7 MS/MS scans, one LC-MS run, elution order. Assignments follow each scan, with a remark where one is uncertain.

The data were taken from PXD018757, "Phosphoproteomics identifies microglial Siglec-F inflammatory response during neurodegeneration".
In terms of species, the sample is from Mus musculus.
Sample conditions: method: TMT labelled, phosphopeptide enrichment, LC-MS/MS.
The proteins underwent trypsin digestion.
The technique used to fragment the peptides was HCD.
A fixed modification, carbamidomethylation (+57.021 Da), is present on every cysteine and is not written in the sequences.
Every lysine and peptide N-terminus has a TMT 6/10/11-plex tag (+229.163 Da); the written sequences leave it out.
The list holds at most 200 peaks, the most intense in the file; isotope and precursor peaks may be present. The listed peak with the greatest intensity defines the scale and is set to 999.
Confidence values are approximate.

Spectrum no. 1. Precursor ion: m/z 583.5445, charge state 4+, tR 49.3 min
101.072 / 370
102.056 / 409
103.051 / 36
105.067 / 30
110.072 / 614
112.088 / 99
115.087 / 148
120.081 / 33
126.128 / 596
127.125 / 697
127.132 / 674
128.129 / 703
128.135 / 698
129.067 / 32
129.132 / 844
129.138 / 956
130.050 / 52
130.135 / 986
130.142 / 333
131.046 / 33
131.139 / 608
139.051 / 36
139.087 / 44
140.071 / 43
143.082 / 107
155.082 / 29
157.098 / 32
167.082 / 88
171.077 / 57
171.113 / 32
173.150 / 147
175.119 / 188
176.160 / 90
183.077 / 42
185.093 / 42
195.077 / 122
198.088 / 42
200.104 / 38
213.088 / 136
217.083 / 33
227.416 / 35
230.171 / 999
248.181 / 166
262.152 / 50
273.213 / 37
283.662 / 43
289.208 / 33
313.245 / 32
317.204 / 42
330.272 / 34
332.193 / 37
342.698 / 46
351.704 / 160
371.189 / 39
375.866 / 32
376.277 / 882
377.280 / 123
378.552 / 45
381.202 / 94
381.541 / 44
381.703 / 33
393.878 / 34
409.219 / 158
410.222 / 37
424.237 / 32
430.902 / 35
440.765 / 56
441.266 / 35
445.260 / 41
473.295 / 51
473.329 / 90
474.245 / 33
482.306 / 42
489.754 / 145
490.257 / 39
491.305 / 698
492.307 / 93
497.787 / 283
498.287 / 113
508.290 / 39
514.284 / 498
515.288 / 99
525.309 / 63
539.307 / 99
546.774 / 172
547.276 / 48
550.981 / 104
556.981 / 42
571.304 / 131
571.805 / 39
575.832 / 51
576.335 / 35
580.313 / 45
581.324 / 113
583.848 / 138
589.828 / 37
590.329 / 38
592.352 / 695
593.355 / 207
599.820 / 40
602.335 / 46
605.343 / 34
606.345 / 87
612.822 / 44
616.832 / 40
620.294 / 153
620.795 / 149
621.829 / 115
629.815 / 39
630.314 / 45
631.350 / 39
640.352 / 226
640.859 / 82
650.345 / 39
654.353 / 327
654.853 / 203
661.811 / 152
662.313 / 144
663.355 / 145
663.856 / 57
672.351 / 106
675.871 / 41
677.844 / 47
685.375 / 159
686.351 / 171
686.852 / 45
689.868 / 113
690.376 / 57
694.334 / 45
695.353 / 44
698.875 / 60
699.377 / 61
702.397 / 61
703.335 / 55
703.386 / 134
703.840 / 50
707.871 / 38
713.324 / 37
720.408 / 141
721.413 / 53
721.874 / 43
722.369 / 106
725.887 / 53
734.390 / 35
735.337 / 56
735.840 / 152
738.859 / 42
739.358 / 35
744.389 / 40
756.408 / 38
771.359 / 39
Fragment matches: 376.277 y1, 491.305 y2, 592.352 y3, 720.408 y4, 317.204 b1, 445.260 b2, 489.754 b6 2+, 546.774 b8 2+, 620.294 b9 2+, 735.337 b11 2+, 473.295 y2-H2O, 702.397 y4-H2O, 703.386 y4-NH3, 351.704 y4-H2O 2+, 514.284 b3-H3PO4, 440.765 b6-H3PO4 2+, 497.787 b8-H3PO4 2+, 571.304 b9-H3PO4 2+, 621.829 b10-H3PO4 2+, 661.811 b10-H2O 2+, 686.351 b11-H3PO4 2+, 721.874 b12-H3PO4 2+, 289.208 a1, 101.072 immonium Q, 102.056 immonium E, 112.088 immonium R-NH3, 230.171 cleaved tag, 126.128 reporter ion, 127.125 reporter ion, 127.132 reporter ion, 128.129 reporter ion, 128.135 reporter ion, 129.132 reporter ion, 129.138 reporter ion, 130.135 reporter ion, 130.142 reporter ion, 131.139 reporter ion, 377.280 y1 iso1, 441.266 b6-H3PO4 2+ iso1, 490.257 b6 2+ iso1, 492.307 y2 iso1, 498.287 b8-H3PO4 2+ iso1, 515.288 b3-H3PO4 iso1, 547.276 b8 2+ iso1, 571.805 b9-H3PO4 2+ iso1, 593.355 y3 iso1, 620.795 b9 2+ iso1, 662.313 b10-H2O 2+ iso1, 686.852 b11-H3PO4 2+ iso1, 721.413 y4 iso1
Rank 1: SQS[Phospho]PLRGGM[Oxidation]TEAAQTDK
P(correct): 99%
From protein: BAG family molecular chaperone regulator 3 (Bag3, Q9JLV1)

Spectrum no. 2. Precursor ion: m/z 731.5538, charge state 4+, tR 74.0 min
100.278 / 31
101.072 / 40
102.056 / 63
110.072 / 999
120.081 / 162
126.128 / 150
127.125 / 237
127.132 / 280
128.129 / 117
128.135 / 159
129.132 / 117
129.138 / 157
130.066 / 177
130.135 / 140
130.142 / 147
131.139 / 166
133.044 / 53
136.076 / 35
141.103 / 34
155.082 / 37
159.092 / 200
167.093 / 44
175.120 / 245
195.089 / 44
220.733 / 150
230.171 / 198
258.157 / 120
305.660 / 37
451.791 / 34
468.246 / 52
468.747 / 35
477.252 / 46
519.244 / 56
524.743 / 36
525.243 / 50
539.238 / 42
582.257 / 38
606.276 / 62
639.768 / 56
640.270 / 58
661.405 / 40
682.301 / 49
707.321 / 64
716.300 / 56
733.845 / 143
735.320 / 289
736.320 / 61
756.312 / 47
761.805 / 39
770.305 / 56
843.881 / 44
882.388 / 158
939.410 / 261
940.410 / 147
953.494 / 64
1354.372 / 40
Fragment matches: 175.120 y1, 258.157 y4 2+, 682.301 y5, 519.244 b2, 606.276 b3, 735.320 b4, 882.388 b5, 939.410 b6, 582.257 b8 2+, 639.768 b9 2+, 770.305 b11 2+, 953.494 y9-H3PO4, 477.252 y9-H3PO4 2+, 707.321 a4, 155.082 int PG, 167.093 int GH-CO, 195.089 int GH, 101.072 immonium Q, 102.056 immonium E, 110.072 immonium H, 120.081 immonium F, 133.044 immonium C(cam), 159.092 immonium W, 230.171 cleaved tag, 126.128 reporter ion, 127.125 reporter ion, 127.132 reporter ion, 128.129 reporter ion, 128.135 reporter ion, 129.132 reporter ion, 129.138 reporter ion, 130.135 reporter ion, 130.142 reporter ion, 131.139 reporter ion, 640.270 b9 2+ iso1, 736.320 b4 iso1, 940.410 b6 iso1
Rank 1: ECSEFGHSDTCWM[Oxidation]PGQSS[Phospho]PSRR
P(correct): 90%
Other candidates: ECSEFGHSDTCWM[Oxidation]PGQS[Phospho]SPSRR (confidence 5%)
From protein: Protocadherin 1 (Pcdh1, F7BJK1)

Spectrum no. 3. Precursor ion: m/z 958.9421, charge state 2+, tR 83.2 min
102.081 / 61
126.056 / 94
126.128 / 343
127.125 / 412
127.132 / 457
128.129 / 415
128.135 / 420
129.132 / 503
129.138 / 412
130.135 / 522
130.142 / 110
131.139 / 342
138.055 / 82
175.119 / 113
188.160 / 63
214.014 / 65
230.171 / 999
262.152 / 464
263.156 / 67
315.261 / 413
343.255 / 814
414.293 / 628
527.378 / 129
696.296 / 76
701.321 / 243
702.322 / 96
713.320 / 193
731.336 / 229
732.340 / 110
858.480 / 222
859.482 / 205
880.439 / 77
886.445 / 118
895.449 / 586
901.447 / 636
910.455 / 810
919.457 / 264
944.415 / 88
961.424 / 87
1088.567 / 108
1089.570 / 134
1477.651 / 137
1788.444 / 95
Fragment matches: 175.119 y1, 262.152 y2, 343.255 b1, 414.293 b2, 527.378 b3, 858.480 b6, 1088.567 b8, 731.336 y7-H3PO4, 961.424 y9-H3PO4, 315.261 a1, 230.171 cleaved tag, 126.128 reporter ion, 127.125 reporter ion, 127.132 reporter ion, 128.129 reporter ion, 128.135 reporter ion, 129.132 reporter ion, 129.138 reporter ion, 130.135 reporter ion, 130.142 reporter ion, 131.139 reporter ion, 263.156 y2 iso1, 732.340 y7-H3PO4 iso1, 859.482 b6 iso1, 1089.570 b8 iso1
Rank 1: LALSEDTEPS[Phospho]SSESR
P(correct): 40%
Other candidates: LALSEDTEPSS[Phospho]SESR (confidence 30%); LALSEDTEPSSS[Phospho]ESR (confidence 25%)
From protein: Protein FAM171A2 (Fam171a2, A2A699)

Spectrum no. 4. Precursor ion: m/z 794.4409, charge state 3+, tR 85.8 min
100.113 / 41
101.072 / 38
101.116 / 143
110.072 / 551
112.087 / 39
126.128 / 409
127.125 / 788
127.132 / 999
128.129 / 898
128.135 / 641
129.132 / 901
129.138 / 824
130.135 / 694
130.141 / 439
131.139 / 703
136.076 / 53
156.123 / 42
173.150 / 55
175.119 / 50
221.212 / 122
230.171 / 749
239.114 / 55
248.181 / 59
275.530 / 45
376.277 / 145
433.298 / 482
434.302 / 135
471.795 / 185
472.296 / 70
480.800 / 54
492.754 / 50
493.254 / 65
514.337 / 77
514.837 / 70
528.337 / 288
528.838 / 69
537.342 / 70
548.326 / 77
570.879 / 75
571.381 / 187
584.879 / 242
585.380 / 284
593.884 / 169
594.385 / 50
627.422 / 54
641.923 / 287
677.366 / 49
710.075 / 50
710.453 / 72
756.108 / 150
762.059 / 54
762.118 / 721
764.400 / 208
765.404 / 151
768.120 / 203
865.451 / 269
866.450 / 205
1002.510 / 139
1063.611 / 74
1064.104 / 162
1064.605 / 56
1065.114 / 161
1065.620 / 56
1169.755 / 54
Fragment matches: 376.277 y1, 433.298 y2, 548.326 y3, 677.366 y4, 764.400 y5, 865.451 y6, 1002.510 y7, 492.754 y7-H2O 2+, 471.795 b5-H3PO4 2+, 528.337 b6-H3PO4 2+, 584.879 b7-H3PO4 2+, 101.072 immonium Q, 110.072 immonium H, 230.171 cleaved tag, 126.128 reporter ion, 127.125 reporter ion, 127.132 reporter ion, 128.129 reporter ion, 128.135 reporter ion, 129.132 reporter ion, 129.138 reporter ion, 130.135 reporter ion, 130.141 reporter ion, 131.139 reporter ion, 434.302 y2 iso1, 472.296 b5-H3PO4 2+ iso1, 528.838 b6-H3PO4 2+ iso1, 585.380 b7-H3PO4 2+ iso1, 765.404 y5 iso1, 866.450 y6 iso1
Rank 1: GTQKS[Phospho]IIIHTSEDGK
P(correct): 75%
Other candidates: GT[Phospho]QKSIIIHTSEDGK (confidence 25%)
From protein: Cannabinoid receptor 1 (Cnr1, P47746)

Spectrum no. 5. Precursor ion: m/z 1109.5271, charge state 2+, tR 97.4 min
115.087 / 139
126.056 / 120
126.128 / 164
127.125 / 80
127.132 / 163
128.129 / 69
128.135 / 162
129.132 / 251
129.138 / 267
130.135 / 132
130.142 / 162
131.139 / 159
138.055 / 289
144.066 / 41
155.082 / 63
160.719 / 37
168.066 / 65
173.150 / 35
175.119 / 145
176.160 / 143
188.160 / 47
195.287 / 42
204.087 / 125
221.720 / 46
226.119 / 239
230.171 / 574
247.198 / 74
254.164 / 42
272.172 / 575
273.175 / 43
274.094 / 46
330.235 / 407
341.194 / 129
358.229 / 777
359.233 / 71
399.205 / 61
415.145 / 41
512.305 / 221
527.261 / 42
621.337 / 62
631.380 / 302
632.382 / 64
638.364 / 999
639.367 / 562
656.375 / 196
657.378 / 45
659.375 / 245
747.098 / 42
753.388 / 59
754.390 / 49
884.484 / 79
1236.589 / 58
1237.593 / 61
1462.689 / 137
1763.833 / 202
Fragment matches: 175.119 y1, 272.172 y2, 358.229 b1, 512.305 b3, 659.375 b4, 884.484 b6, 254.164 y2-H2O, 341.194 y3-H3PO4, 638.364 y6-H3PO4, 753.388 y7-H3PO4, 1236.589 y12-H3PO4, 330.235 a1, 631.380 a4, 155.082 int PG, 226.119 int PQ, 399.205 int PGFP, 415.145 int PSDD, 527.261 int PGFPQ, 230.171 cleaved tag, 126.128 reporter ion, 127.125 reporter ion, 127.132 reporter ion, 128.129 reporter ion, 128.135 reporter ion, 129.132 reporter ion, 129.138 reporter ion, 130.135 reporter ion, 130.142 reporter ion, 131.139 reporter ion, 273.175 y2 iso1, 359.233 b1 iso1, 632.382 a4 iso1, 639.367 y6-H3PO4 iso1, 754.390 y7-H3PO4 iso1, 1237.593 y12-H3PO4 iso1
Rank 1: QPGFPQPSPSDDPSLS[Phospho]PR
P(correct): 95%
From protein: Protein phosphatase 1 regulatory subunit 14A (Ppp1r14a, Q91VC7)

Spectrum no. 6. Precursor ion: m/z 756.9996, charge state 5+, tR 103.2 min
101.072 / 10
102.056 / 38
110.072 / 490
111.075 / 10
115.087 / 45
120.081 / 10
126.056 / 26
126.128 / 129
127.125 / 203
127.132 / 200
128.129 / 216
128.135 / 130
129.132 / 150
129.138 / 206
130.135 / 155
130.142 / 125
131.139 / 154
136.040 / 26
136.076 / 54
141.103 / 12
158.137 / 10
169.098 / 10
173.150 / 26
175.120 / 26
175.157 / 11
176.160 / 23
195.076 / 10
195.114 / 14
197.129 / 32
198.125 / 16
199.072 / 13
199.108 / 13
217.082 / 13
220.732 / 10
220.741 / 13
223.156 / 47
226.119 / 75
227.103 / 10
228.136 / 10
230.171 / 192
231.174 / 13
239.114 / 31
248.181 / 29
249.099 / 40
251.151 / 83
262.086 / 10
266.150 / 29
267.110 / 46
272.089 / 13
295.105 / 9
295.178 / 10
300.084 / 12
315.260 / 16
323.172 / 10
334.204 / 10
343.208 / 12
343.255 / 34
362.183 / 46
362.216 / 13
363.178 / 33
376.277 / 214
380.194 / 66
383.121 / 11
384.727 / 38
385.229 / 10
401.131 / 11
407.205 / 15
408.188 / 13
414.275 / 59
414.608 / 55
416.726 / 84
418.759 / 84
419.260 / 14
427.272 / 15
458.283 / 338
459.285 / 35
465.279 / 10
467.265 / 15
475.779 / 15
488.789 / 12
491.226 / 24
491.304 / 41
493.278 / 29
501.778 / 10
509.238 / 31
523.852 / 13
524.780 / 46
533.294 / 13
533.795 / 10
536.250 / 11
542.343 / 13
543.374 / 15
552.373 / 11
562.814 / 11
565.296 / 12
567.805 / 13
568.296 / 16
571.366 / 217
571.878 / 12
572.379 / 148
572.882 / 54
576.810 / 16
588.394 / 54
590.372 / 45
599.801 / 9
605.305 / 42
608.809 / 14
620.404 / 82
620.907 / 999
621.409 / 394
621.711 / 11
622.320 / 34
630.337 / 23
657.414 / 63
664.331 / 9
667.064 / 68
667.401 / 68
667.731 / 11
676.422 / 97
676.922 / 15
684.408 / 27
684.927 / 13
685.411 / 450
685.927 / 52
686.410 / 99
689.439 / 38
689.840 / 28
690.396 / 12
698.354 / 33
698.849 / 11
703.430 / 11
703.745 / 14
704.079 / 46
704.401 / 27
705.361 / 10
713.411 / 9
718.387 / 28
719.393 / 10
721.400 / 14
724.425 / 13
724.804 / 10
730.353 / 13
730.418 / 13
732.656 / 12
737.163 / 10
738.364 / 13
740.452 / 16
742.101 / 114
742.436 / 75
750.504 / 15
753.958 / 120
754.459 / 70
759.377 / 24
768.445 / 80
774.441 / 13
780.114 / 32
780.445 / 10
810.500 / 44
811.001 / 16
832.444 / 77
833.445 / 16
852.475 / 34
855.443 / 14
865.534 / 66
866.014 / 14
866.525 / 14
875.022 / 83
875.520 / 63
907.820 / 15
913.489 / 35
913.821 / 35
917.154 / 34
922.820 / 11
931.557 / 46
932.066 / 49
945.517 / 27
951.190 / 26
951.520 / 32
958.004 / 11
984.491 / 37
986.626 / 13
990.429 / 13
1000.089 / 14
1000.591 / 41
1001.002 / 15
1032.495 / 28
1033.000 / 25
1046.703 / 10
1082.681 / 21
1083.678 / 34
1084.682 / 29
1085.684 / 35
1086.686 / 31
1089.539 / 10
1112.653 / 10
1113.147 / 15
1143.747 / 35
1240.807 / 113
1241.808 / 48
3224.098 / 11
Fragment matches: 376.277 y1, 491.304 y2, 590.372 y3, 689.439 y4, 1046.703 y5, 523.852 y5 2+, 1143.747 y6, 572.379 y6 2+, 1240.807 y7, 620.907 y7 2+, 414.275 y7 3+, 753.958 y9 2+, 810.500 y10 2+, 875.022 y11 2+, 931.557 y12 2+, 1000.089 y13 2+, 667.064 y13 3+, 1112.653 y15 2+, 742.101 y15 3+, 780.114 y16 3+, 343.255 b1, 458.283 b2, 571.366 b3, 685.411 b4, 832.444 b5, 676.422 y8-H2O 2+, 866.014 y11-H2O 2+, 768.445 b5-CH4SO, 1032.495 b16-H3PO4 2+, 315.260 a1, 543.374 a3, 657.414 a4, 195.114 int PP, 198.125 int PQ-CO, 199.072 int SE-H2O, 199.108 int EP-CO, 217.082 int SE, 223.156 int HL-CO, 226.119 int PQ, 227.103 int EP, 228.136 int LN, 239.114 int HE-CO, 249.099 int HE-H2O, 251.151 int HL, 262.086 int NM[Oxidation], 267.110 int HE, 362.183 int HLE-H2O, 363.178 int PQH, 380.194 int HLE, 493.278 int HLEL, 509.238 int ELHE, 552.373 int PPK, 605.305 int PQHLE, 718.387 int PQHLEL, 750.504 int PPKVV, 865.534 int PPKVVD, 101.072 immonium Q, 102.056 immonium E, 110.072 immonium H, 230.171 cleaved tag, 126.128 reporter ion, 127.125 reporter ion, 127.132 reporter ion, 128.129 reporter ion, 128.135 reporter ion, 129.132 reporter ion, 129.138 reporter ion, 130.135 reporter ion, 130.142 reporter ion, 131.139 reporter ion, 111.075 immonium H iso1, 231.174 cleaved tag iso1, 414.608 y7 3+ iso1, 459.285 b2 iso1, 572.882 y6 2+ iso1, 621.409 y7 2+ iso1, 667.401 y13 3+ iso1, 667.731 y13 3+ iso2, 676.922 y8-H2O 2+ iso1, 686.410 b4 iso1, 719.393 int PQHLEL iso1, 742.436 y15 3+ iso1, 754.459 y9 2+ iso1, 780.445 y16 3+ iso1, 811.001 y10 2+ iso1, 833.445 b5 iso1, 875.520 y11 2+ iso1, 932.066 y12 2+ iso1, 1033.000 b16-H3PO4 2+ iso1, 1113.147 y15 2+ iso1, 1241.808 y7 iso1
Rank 1: LDLNM[Oxidation]LS[Phospho]DSENPQHLELHEPPKVVDK
P(correct): 70%
Other candidates: LDLNM[Oxidation]LSDS[Phospho]ENPQHLELHEPPKVVDK (confidence 30%)
From protein: Protein piccolo (Pclo, Q9QYX7)

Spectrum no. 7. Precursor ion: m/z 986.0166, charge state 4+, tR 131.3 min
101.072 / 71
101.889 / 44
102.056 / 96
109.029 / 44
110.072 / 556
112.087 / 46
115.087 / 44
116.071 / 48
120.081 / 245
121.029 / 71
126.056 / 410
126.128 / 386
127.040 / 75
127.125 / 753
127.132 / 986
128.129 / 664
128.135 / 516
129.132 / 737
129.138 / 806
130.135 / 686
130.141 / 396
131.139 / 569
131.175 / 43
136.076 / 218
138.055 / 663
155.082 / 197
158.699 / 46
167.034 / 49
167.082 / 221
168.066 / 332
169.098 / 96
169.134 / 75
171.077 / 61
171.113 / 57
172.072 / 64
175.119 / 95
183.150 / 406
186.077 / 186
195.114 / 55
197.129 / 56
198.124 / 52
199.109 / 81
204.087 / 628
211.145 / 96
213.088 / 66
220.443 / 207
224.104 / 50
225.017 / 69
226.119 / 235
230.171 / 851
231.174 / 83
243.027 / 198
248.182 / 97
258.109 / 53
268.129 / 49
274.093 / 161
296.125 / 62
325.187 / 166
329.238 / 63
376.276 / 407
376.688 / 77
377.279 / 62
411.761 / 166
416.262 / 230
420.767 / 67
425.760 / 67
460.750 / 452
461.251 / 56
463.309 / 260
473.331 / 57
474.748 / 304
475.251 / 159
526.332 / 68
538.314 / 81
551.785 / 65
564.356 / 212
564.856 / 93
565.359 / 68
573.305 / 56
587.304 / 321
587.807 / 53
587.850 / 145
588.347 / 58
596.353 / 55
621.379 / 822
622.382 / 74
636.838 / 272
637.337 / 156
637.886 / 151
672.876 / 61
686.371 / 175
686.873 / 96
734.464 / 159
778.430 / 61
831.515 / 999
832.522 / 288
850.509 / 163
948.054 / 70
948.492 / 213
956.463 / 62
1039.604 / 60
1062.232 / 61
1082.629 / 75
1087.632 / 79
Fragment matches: 376.276 y1, 463.309 y2, 564.356 y3, 621.379 y4, 734.464 y5, 831.515 y6, 416.262 y6 2+, 376.688 b5 2+, 948.492 b7, 474.748 b7 2+, 551.785 b9 2+, 587.304 b10 2+, 636.838 b11 2+, 686.371 b12 2+, 778.430 b14 2+, 526.332 b3-H3PO4, 850.509 b7-H3PO4, 425.760 b7-H3PO4 2+, 538.314 b10-H3PO4 2+, 587.850 b11-H3PO4 2+, 155.082 int GP, 169.134 int PV-CO, 171.113 int AV, 172.072 int GN, 183.150 int LP-CO, 197.129 int PV, 199.109 int PT, 211.145 int LP, 226.119 int AGP, 258.109 int AEG, 325.187 int AGPV, 102.056 immonium E, 110.072 immonium H, 112.087 immonium R-NH3, 230.171 cleaved tag, 126.128 reporter ion, 127.125 reporter ion, 127.132 reporter ion, 128.129 reporter ion, 128.135 reporter ion, 129.132 reporter ion, 129.138 reporter ion, 130.135 reporter ion, 130.141 reporter ion, 131.139 reporter ion, 231.174 cleaved tag iso1, 377.279 y1 iso1, 475.251 b7 2+ iso1, 565.359 y3 iso1, 587.807 b10 2+ iso1, 588.347 b11-H3PO4 2+ iso1, 622.382 y4 iso1, 637.337 b11 2+ iso1, 686.873 b12 2+ iso1, 832.522 y6 iso1
Rank 1: RAS[Phospho]AGPVPGAVVIAEGLHPSLPS[Phospho]PTGNSTPLGTSK
P(correct): 40%
Other candidates: RAS[Phospho]AGPVPGAVVIAEGLHPSLPSPTGNST[Phospho]PLGTSK (confidence 20%); RAS[Phospho]AGPVPGAVVIAEGLHPS[Phospho]LPSPTGNSTPLGTSK (confidence 10%); RAS[Phospho]AGPVPGAVVIAEGLHPSLPSPTGNS[Phospho]TPLGTSK (confidence 10%)
From protein: TBC1 domain family member 10B (Tbc1d10b, Q8BHL3)